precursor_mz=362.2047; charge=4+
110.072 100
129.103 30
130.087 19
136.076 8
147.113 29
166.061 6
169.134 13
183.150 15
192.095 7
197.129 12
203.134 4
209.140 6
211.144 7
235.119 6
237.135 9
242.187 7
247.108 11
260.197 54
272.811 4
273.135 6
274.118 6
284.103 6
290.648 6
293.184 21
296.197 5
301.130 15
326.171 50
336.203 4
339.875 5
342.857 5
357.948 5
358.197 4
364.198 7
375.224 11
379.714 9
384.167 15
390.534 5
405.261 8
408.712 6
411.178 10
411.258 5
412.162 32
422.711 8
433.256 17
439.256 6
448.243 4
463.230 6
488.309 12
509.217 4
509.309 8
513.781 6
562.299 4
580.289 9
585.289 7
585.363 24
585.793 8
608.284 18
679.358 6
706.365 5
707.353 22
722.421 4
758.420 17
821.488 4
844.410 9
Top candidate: QYHPVVHPLDLK (0.99)
Modifications: none
Formula: C68H104N18O17
Theoretical neutral mass: 1444.7827 Da
Share of listed intensity explained: 82%
Species: Homo sapiens
Measured neutral mass: 1444.790 Da
Stretches of unproven order: Q1-H3, P4-V5
Peak identities: 147.113 y1 | 260.197 y2 | 375.224 y3 | 488.309 y4 | 585.363 y5 | 293.184 y5++ | 722.421 y6 | 821.488 y7 | 509.309 y9++ | 339.875 y9+++ | 129.103 y1-H2O | 130.087 y1-NH3 | 242.187 y2-H2O | 358.197 y3-NH3 | 274.118 b2-H2O | 411.178 b3-H2O | 412.162 b3-NH3 | 509.217 b4-NH3 | 608.284 b5-NH3 | 706.365 b6-H2O | 707.353 b6-NH3 | 844.410 b7-NH3 | 422.711 b7-NH3++ | 585.289 b10-NH3++ | 357.948 prec-NH3++++ | 169.134 internal PV-CO | 183.150 internal PL-CO | 197.129 internal PV | 209.140 internal VH-CO | 211.144 internal PL | 235.119 internal HP | 237.135 internal VH | 273.135 internal YH-CO | 296.197 internal PVV | 301.130 internal YH | 326.171 internal PLD | 336.203 internal VVH | 433.256 internal HPVV | 439.256 internal PLDL | 463.230 internal HPLD | 110.072 Imm-H | 136.076 Imm-Y | 585.793 b10-NH3++ isotope

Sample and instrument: Sampled organism(s): Homo sapiens. The proteins underwent trypsin digestion. Peptides were fragmented with HCD.